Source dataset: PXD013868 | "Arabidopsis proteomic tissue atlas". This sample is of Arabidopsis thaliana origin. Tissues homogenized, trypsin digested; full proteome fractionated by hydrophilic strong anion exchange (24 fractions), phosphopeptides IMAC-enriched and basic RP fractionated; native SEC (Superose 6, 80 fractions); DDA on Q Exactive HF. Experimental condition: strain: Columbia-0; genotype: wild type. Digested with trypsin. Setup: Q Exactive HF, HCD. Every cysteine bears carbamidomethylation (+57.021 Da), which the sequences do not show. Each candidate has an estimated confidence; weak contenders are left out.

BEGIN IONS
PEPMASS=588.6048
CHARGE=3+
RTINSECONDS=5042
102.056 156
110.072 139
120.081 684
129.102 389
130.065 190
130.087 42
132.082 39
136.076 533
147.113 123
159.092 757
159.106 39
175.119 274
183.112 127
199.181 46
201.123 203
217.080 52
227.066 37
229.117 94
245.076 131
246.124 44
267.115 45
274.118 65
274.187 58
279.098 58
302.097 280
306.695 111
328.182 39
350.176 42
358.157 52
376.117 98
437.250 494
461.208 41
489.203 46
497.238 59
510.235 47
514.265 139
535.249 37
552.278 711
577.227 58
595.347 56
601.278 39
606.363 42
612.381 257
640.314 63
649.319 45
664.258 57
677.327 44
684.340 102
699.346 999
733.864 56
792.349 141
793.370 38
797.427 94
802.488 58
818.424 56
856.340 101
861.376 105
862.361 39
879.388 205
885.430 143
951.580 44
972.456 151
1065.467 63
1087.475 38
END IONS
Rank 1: KSPSNYDSWFDYVR
Confidence: 99%
PTMs: none
Molecular formula: C81H110N20O25
Precursor error: -1.4 ppm
Intensity explained: 62%
Bonds covered: 9 of 13
Neutral mass: 1762.793 Da
Order taken from the database: K1-N5
Peak annotations: 175.119 = y_1 | 274.187 = y_2 | 437.250 = y_3 | 552.278 = y_4 | 699.346 = y_5 | 350.176 = y_5++ | 885.430 = y_6 | 972.456 = y_7 | 1087.475 = y_8 | 514.265 = b_5 | 677.327 = b_6 | 792.349 = b_7 | 879.388 = b_8 | 1065.467 = b_9 | 535.249 = y_4-NH3 | 497.238 = b_5-NH3 | 861.376 = b_8-H2O | 862.361 = b_8-NH3 | 246.124 = internal SW-CO | 274.118 = internal SW | 279.098 = internal YD | 577.227 = internal PSNYD | 664.258 = internal PSNYDS | 120.081 = immonium F | 136.076 = immonium Y | 159.092 = immonium W